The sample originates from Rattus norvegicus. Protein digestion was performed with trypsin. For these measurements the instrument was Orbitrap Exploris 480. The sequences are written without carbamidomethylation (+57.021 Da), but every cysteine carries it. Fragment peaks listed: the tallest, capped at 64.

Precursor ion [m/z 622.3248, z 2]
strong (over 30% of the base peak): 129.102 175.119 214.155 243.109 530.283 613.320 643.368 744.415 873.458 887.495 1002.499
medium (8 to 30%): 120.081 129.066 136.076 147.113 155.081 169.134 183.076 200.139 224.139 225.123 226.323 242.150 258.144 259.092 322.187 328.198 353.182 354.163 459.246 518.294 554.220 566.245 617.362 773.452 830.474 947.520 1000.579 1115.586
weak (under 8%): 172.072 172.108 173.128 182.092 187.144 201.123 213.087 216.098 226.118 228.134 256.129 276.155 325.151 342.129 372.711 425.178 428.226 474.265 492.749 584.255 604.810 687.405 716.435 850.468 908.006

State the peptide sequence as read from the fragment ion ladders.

Precursor m/z 622.3248 at 2+ works out to 1242.635 Da neutral mass.

y ladder (C-terminus first), start = water + proton (19.018):
y1 175.119: +156.101 = R
y2 322.187: +147.068 = F
y3 459.246: +137.059 = H
y4 530.283: +71.037 = A
y5 643.368: +113.085 = L/I
y6 744.415: +101.047 = T
y7 873.458: +129.043 = E
y8 1002.499: +129.041 = E
y9 1115.586: +113.087 = L/I
Step from the final y ion to the whole peptide (MH+): 128.06 = Q

The peptide QIEETLAHFR is the match, with a theoretical mass of 1242.636 Da. The steps do not tell L from I, so the letters chosen there are not shown by the ladders.

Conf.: 0.99
Ions assigned: 120.081 is immonium F | 175.119 is y1 | 214.155 is a2 | 224.139 is b2-H2O | 225.123 is b2-NH3 | 242.150 is b2 | 259.092 is int(EE) | 322.187 is y2 | 353.182 is b3-H2O | 354.163 is b3-NH3 | 372.711 is y6++ | 428.226 is y7-H2O++ | 459.246 is y3 | 492.749 is y8-H2O++ | 530.283 is y4 | 584.255 is b5-NH3 | 613.320 is prec-H2O++ | 643.368 is y5 | 744.415 is y6 | 873.458 is y7 | 1002.499 is y8 | 1115.586 is y9
Likely co-fragmented peptide: AGNLGGGVVTIER, 2+, precursor 621.84. Ions: 129.066 is b2 | 243.109 is b3 | 518.294 is y4 | 617.362 is y5 | 716.435 is y6 | 773.452 is y7 | 830.474 is y8 | 887.495 is y9 | 1000.579 is y10